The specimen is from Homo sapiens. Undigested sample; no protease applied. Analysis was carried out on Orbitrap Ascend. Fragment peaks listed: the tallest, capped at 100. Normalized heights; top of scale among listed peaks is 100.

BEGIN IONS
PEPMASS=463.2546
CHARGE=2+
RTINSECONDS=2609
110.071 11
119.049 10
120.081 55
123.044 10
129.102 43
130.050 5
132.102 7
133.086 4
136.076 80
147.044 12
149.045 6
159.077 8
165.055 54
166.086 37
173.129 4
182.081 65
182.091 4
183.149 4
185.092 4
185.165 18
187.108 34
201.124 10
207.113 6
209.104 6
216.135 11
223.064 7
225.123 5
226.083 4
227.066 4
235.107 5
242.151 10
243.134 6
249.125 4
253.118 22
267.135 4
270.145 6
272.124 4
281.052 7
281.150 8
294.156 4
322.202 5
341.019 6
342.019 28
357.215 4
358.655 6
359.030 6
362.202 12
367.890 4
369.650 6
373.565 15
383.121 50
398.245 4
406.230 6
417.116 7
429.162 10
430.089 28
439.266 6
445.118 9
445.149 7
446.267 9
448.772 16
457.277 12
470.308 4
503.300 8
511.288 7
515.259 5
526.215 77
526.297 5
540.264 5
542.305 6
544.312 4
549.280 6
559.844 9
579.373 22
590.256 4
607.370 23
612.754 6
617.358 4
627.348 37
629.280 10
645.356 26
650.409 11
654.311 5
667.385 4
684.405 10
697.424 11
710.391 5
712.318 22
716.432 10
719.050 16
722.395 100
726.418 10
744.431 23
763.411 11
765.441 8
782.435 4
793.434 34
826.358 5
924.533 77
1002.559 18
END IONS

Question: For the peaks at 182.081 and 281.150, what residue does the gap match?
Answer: Here the gap is 99.069, a match for valine (V) with its residue mass of 99.068.

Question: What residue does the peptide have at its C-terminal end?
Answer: That is tyrosine (Y).

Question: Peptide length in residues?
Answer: It contains 9 residues.

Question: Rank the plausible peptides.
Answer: SKAGLSTVY
Posterior probability: 0.99

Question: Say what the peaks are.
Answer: immonium Y 136.076; y1 182.081; b7-H2O 627.348; b7 645.356; b8 744.431; b5 457.277; b2 216.135; b8-H2O 726.418; a8 716.432; y2 281.150; b5-H2O 439.266; b3-NH3 270.145; b6-H2O 526.297; a7 617.358; b6 544.312

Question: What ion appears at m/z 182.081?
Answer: The peak at m/z 182.081 belongs to y1, i.e. the last residue (Y), charge 1+.

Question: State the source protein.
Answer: Leucine-rich repeat LGI family member 2 (LGI2, Q8N0V4), residues 346 to 354.

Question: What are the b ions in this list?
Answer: b2, b5, b6, b7 and b8.